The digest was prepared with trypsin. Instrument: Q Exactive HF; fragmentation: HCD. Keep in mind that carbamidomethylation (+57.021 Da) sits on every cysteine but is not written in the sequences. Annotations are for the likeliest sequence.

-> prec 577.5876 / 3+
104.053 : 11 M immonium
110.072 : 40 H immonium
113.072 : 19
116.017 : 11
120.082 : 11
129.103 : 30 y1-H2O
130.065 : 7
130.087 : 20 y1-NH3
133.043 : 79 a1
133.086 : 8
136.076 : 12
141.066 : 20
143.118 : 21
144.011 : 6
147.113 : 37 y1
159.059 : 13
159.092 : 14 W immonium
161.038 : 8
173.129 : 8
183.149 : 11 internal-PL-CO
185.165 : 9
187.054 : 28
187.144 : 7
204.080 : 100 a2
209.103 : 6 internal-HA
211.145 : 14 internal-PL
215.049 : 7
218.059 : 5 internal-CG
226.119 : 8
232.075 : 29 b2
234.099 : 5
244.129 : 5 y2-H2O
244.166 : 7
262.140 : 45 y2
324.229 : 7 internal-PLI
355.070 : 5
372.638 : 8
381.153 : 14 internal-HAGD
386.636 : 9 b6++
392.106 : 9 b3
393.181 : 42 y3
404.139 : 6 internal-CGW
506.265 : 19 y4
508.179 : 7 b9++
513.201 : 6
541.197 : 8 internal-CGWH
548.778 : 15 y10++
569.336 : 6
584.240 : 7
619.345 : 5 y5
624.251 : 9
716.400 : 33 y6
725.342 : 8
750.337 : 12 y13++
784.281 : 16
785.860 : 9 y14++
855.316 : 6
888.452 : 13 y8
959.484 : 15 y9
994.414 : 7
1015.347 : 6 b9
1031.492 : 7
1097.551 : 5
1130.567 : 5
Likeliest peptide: CACGWHAGDPLIMDK - confident, 99%
Chemical formula: C73H111N21O22S3; Calculated mass: 1729.7375 Da; Precursor error: +2.0 ppm; Share of listed intensity explained: 69%; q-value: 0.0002; Precursor neutral mass: 1729.741 Da; Residues the ladder does not order: G4-W5, G8-D9